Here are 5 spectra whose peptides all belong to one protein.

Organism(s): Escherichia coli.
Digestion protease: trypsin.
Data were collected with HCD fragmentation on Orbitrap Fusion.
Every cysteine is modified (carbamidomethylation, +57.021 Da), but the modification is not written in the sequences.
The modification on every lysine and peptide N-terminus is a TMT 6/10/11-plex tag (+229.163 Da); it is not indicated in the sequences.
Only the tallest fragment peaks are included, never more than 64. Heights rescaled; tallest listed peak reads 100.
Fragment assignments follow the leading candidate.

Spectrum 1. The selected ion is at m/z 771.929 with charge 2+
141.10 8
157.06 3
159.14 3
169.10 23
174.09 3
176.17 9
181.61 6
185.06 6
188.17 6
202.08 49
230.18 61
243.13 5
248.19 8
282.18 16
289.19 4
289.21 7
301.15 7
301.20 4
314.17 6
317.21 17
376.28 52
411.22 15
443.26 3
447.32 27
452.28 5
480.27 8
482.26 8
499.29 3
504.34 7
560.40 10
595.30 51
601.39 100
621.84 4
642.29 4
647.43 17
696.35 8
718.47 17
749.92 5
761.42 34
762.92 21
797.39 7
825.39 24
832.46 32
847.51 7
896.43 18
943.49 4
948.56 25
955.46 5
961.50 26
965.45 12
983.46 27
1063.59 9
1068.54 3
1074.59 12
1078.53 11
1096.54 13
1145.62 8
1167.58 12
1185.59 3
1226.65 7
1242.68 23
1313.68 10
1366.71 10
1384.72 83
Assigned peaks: 376.28 y1, 447.32 y2, 560.40 y3, 647.43 y4, 718.47 y5, 847.51 y6, 948.56 y7, 1063.59 y8, 1226.65 y9, 317.21 b1, 480.27 b2, 595.30 b3, 696.35 b4, 825.39 b5, 896.43 b6, 983.46 b7, 1096.54 b8, 1167.58 b9, 965.45 b7-H2O, 1078.53 b8-H2O, 289.21 a1, 452.28 a2, 797.39 a5, 955.46 a7, 762.92 precursor-H2O^2
Likeliest peptide: SYDTEASIAK
Conf.: 0.99

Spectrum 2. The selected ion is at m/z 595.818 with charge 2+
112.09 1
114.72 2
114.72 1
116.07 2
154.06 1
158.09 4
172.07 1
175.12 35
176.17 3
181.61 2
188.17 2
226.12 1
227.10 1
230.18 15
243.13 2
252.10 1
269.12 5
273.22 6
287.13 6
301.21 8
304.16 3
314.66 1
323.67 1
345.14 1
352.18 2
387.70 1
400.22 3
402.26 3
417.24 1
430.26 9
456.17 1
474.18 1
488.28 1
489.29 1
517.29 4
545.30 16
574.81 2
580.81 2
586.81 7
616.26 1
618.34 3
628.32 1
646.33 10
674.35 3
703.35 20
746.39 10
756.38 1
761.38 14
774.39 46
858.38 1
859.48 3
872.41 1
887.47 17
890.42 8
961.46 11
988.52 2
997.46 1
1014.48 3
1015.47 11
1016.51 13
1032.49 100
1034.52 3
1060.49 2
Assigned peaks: 175.12 y1, 304.16 y2, 417.24 y3, 488.28 y4, 545.30 y5, 674.35 y6, 761.38 y7, 890.42 y8, 301.21 b1, 430.26 b2, 517.29 b3, 646.33 b4, 703.35 b5, 774.39 b6, 887.47 b7, 1016.51 b8, 158.09 y1-NH3, 287.13 y2-NH3, 400.22 y3-NH3, 872.41 y8-H2O, 628.32 b4-H2O, 756.38 b6-H2O, 402.26 a2, 489.29 a3, 618.34 a4, 746.39 a6, 859.48 a7, 988.52 a8, 586.81 precursor-H2O^2, 243.13 int. IE, 345.14 int. SEGA, 112.09 Imm-R-NH3
Likeliest peptide: AESEGAIER
Conf.: 0.99

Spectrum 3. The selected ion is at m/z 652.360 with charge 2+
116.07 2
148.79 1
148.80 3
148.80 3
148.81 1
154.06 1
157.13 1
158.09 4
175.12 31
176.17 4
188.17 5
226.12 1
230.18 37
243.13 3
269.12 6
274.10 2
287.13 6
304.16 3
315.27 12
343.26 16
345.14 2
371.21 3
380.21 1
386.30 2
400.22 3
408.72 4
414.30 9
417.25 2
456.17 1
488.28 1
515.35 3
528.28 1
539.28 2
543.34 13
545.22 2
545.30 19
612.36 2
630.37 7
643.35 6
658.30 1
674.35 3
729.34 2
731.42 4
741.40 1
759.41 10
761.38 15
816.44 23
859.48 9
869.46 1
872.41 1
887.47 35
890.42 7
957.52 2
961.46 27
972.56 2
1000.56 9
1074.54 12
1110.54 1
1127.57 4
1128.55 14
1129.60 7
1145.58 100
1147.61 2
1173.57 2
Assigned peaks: 175.12 y1, 304.16 y2, 417.25 y3, 488.28 y4, 545.30 y5, 674.35 y6, 761.38 y7, 890.42 y8, 961.46 y9, 343.26 b1, 414.30 b2, 543.34 b3, 630.37 b4, 759.41 b5, 816.44 b6, 887.47 b7, 1000.56 b8, 1129.60 b9, 158.09 y1-NH3, 287.13 y2-NH3, 400.22 y3-NH3, 528.28 y5-NH3, 872.41 y8-H2O, 612.36 b4-H2O, 741.40 b5-H2O, 869.46 b7-H2O, 315.27 a1, 386.30 a2, 515.35 a3, 731.42 a5, 859.48 a7, 972.56 a8, 643.35 precursor-H2O^2, 243.13 int. IE, 274.10 int. SEG, 345.14 int. SEGA
Likeliest peptide: LAESEGAIER
Conf.: 0.99

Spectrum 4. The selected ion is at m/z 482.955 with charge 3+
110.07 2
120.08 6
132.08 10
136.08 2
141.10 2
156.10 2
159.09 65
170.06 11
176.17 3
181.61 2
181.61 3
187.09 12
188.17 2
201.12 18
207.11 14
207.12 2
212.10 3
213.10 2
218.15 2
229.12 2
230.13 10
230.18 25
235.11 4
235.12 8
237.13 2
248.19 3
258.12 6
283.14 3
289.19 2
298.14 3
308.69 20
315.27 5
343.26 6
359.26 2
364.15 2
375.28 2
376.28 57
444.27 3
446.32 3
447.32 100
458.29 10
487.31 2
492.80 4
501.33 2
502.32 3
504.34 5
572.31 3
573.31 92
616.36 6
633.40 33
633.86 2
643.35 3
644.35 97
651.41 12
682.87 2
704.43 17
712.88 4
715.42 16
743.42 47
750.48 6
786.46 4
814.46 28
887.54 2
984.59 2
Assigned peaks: 376.28 y1, 447.32 y2, 633.40 y3, 704.43 y4, 343.26 b1, 458.29 b2, 573.31 b3, 644.35 b4, 743.42 b5, 814.46 b6, 359.26 y1-NH3, 308.69 y3-NH3^2, 315.27 a1, 616.36 a4, 715.42 a5, 786.46 a6, 230.13 int. AW-CO, 258.12 int. AW, 159.09 Imm-W
Likeliest peptide: IDDAVAWAK
Conf.: 0.99

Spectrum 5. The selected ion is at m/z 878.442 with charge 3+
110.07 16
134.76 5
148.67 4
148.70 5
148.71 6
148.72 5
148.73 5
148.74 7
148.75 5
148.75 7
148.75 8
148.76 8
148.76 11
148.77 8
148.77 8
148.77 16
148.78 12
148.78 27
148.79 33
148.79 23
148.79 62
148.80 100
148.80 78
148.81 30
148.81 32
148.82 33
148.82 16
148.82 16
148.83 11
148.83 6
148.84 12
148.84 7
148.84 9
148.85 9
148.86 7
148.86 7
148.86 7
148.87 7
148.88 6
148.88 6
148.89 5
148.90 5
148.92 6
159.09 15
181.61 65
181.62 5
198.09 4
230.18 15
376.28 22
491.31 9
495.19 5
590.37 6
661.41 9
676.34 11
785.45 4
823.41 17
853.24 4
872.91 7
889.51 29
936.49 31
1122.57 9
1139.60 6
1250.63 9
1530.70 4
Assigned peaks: 376.28 y1, 491.31 y2, 590.37 y3, 661.41 y4, 889.51 y6, 676.34 b4, 823.41 b5, 936.49 b6, 1122.57 b7, 1250.63 b8, 872.91 b12^2, 110.07 Imm-H, 159.09 Imm-W
Likeliest peptide: TESEFLWQHNQDPMAVDK
Conf.: 0.99

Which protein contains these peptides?
Transaldolase B (talB, P0A871).

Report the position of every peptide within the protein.
IDDAVAWAK (52-60), SYDTEASIAK (102-111), LAESEGAIER (252-261), AESEGAIER (253-261), TESEFLWQHNQDPMAVDK (277-294).

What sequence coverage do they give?
Together they cover 47 out of 317 residues (15%).